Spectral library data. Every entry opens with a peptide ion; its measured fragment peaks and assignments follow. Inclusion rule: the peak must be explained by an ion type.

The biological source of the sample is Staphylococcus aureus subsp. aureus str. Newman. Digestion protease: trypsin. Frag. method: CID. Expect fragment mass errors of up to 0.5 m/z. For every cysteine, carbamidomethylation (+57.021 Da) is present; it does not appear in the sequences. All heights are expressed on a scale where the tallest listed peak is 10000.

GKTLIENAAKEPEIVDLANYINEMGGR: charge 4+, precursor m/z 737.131
(549.22, 1482) = y5
(663.36, 8633) = y6
(664.39, 2303) = y6 iso1
(691.60, 1361) = b13++
(724.32, 9961) = b20+++
(747.96, 3164) = b14++
(776.44, 4180) = y7
(842.98, 4026) = b23+++
(855.19, 9111) = b16++
(886.64, 6099) = b24+++
(911.76, 6211) = b17++
(939.40, 1698) = y8
(947.01, 2622) = b18++
(1004.05, 5786) = b19++
(1053.58, 2050) = y9
(1085.86, 10000) = b20++
(1142.33, 1531) = b21++
P(correct): 0.99

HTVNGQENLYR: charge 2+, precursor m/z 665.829
(239.14, 311) = b2
(565.42, 236) = y4
(656.95, 10000) = prec-H2O++
(694.52, 243) = y5
(879.49, 492) = y7
(993.55, 995) = y8 or b9
(1092.60, 1527) = y9
(1093.58, 195) = y9 iso1
(1156.59, 101) = b10
(1193.65, 462) = y10
P(correct): 0.99

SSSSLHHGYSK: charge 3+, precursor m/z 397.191
(129.05, 473) = y1-H2O
(175.03, 545) = b2
(296.29, 300) = y5++
(333.29, 1635) = y9-H2O+++
(421.35, 282) = y7++
(464.94, 1256) = y8++
(499.42, 925) = y9-H2O++
(508.43, 10000) = y9++
(522.37, 318) = b10++
(552.06, 2422) = y10++
P(correct): 0.99